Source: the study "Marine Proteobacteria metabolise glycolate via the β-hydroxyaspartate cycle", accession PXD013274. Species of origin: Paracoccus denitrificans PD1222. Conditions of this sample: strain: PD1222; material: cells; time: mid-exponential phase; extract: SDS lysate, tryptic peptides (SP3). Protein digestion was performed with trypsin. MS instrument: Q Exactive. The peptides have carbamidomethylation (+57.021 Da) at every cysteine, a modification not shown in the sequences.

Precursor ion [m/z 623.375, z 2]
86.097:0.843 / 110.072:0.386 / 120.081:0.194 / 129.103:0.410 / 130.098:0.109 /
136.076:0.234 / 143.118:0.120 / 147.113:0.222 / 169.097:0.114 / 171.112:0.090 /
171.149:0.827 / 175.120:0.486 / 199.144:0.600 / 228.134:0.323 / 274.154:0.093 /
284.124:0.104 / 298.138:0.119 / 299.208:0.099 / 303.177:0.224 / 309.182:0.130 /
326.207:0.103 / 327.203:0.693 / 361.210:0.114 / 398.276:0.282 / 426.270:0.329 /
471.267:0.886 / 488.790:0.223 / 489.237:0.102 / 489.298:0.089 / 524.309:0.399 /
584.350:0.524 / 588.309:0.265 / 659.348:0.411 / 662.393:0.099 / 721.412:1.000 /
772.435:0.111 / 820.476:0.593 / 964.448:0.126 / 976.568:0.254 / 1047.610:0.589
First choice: VVAGVVHLPAQR, probability 0.99
Modified residues: none
Monoisotopic mass: 1244.7353 Da
Intensity explained: 78%
Bond coverage: 9 of 11
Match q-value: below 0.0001
From protein: Inositol monophosphatase (Pden_2688, A1B5I1)
Residues: 112-123
Protein's organism: Paracoccus denitrificans
Precursor neutral mass: 1244.735 Da
Identified fragments:
  86.097 immonium L/I
  110.072 immonium H
  143.118 internal VA-CO
  169.097 internal PA
  171.112 internal VA
  171.149 a2
  175.120 y1
  199.144 b2
  228.134 internal VAG
  299.208 a4
  303.177 y2
  327.203 b4
  361.210 y6 2+
  398.276 a5
  426.270 b5
  471.267 y4
  488.790 y9 2+
  524.309 y10 2+
  584.350 y5
  662.393 b7
  721.412 y6
  820.476 y7
  976.568 y9
  1047.610 y10